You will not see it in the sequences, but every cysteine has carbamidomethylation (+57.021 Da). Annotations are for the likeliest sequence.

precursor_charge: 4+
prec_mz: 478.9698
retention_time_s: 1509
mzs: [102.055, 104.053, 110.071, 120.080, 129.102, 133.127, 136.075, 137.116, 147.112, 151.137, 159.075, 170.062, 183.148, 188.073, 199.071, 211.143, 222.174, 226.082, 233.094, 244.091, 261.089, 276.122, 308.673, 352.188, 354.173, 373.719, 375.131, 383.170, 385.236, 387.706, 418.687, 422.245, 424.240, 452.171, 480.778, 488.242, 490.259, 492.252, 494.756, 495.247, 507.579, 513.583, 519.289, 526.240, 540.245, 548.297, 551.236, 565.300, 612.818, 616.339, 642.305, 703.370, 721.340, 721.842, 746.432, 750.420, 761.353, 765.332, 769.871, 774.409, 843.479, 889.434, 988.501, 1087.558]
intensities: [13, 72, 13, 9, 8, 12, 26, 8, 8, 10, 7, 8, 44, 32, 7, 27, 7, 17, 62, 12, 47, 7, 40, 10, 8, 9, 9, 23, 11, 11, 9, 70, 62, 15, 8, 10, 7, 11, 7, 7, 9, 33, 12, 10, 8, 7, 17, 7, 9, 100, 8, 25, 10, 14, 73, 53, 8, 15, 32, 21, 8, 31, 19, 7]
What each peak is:
imm(E)	102.06
imm(M)	104.05
imm(H)	110.07
y1-H2O	129.10
y1	147.11
internal-AS	159.08
internal-EN-H2O	226.08
a2	233.09
internal-EN	244.09
b2	261.09
y5^2+	308.67
y6^2+	352.19
b3	375.13
y7^2+	387.71
internal-PGCH	452.17
y9^2+	494.76
y14^3+	513.58
y4	519.29
internal-PGCHV	551.24
y11^2+	612.82
y5	616.34
y6	703.37
y13^2+	721.34
y13^2+ isotope	721.84
y14-NH3^2+	761.35
y14^2+	769.87
y7	774.41
y8	889.43
y9	988.50
Call: MENPGCHVVDASPSREK - 99%
Modified residues: only the fixed ones
Formula: C77H125N25O28S2
Theoretical neutral mass: 1911.8567 Da
Matched intensity: 52%
Bonds covered: 11 of 16
From protein: UMP-CMP kinase 2, mitochondrial (CMPK2, Q5EBM0)

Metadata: Source species: Homo sapiens. Sample conditions: extract: whole proteome; method: triplex SILAC (light/medium/heavy), basic reversed-phase fractionation, Q Exactive; silac mix: light lenalidomide 1 uM, medium lenalidomide 10 uM, heavy DMSO; fraction: 14. Peptides were generated by digestion with trypsin. Spectra were acquired by HCD fragmentation.